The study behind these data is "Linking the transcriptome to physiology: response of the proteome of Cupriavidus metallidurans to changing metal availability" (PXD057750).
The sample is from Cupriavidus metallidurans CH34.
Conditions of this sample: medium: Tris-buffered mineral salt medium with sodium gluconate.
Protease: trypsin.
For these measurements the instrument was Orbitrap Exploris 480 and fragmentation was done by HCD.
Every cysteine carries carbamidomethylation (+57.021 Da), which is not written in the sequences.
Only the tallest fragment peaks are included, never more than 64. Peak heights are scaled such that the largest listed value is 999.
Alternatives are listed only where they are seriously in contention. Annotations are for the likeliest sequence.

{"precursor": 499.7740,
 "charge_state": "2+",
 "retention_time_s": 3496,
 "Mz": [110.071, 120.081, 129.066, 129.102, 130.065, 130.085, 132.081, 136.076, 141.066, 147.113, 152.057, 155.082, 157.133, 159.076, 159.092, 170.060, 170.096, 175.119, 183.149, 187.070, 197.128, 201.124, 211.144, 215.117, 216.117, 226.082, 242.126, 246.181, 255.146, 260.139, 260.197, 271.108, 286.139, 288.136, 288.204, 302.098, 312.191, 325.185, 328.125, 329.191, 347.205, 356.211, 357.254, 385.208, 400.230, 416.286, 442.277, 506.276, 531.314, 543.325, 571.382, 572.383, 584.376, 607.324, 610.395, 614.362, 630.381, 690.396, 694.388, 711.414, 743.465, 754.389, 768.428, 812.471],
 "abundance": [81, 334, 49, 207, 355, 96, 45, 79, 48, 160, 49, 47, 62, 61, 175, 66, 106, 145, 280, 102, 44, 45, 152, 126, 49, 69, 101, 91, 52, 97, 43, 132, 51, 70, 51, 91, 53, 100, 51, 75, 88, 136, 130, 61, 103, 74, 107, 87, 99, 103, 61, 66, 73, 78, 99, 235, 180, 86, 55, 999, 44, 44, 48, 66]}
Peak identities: y1+ 175.119; y3+ 329.191; y4+ 400.230; y6+ 614.362; y7+ 711.414; y7++ 356.211; b2+ 288.136; y2-NH3+ 255.146; y7-NH3+ 694.388; y7-H2O++ 347.205; a2+ 260.139; int TPL 312.191; imm. W 159.092
Matches:
1) WTPLTAGPR (confidence 0.99)
Modified residues: none; Chemical formula: C46H71N13O12; Theoretical neutral mass: 997.5345 Da; Cleavages seen: 5 of 8; Organism: Cupriavidus metallidurans; Neutral mass: 997.533 Da